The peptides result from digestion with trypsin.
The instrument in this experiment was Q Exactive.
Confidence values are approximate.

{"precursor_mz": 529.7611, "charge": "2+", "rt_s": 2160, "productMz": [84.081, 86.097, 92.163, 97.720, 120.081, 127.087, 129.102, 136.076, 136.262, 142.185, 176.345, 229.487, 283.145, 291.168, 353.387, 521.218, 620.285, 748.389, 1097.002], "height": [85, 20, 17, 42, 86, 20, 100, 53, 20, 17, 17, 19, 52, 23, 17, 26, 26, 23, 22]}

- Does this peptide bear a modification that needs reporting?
  The answer is no.

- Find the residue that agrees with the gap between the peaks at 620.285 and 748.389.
  Difference 128.104, in line with lysine (K) (residue mass 128.095).

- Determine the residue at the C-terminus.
  K = lysine.

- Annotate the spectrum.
  291.168 -> y3+, 521.218 -> y5+, 620.285 -> y6+, 748.389 -> y7+, 129.102 -> y1-H2O+, 283.145 -> a2+, 84.081 -> imm(K-NH3), 120.081 -> imm(F), 136.076 -> imm(Y)

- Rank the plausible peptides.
    FYKVDDSGK (confident, 99%)